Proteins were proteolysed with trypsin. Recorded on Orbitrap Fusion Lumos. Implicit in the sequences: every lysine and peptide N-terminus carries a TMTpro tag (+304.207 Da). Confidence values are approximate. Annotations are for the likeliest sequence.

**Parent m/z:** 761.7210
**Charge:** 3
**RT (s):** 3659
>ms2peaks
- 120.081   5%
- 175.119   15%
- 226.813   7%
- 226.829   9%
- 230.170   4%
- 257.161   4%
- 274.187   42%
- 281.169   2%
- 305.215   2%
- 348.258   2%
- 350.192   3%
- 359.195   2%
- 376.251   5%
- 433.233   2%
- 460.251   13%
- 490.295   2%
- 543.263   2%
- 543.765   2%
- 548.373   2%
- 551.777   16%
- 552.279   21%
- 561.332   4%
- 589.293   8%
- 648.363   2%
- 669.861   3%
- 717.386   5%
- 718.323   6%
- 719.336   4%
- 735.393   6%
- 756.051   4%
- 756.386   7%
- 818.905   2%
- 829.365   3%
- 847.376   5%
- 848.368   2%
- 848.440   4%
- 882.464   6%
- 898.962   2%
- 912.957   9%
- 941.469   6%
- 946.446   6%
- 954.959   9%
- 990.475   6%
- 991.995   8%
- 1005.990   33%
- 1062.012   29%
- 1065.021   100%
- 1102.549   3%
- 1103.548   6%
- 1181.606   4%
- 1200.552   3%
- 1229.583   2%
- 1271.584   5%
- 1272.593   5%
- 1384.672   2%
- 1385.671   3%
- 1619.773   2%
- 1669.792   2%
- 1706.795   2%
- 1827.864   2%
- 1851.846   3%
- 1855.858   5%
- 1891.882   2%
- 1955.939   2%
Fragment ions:
175.119	y1
274.187	y2
460.251	y4
589.293	y5
847.376	y7
946.446	y8
1102.549	y9
551.777	y9²⁺
376.251	b1
490.295	b3
561.332	b4
648.363	b5
735.393	b6
882.464	b7
1181.606	b10
257.161	y2-NH3
829.365	y7-H2O
543.263	y9-NH3²⁺
1200.552	y10-NH3
1271.584	y11-NH3
1384.672	y12-NH3
717.386	b6-H2O
348.258	a1
756.051	parent-NH3³⁺
120.081	imm(F)
305.215	intact tag
543.765	y9-NH3²⁺ isotope
552.279	y9²⁺ isotope
756.386	parent-NH3³⁺ isotope
1272.593	y11-NH3 isotope
First choice: AGGASSFLADRVEEEGEVR (confidence 99%)
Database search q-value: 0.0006
Residues the ladder does not order: L8-D10, G16-E17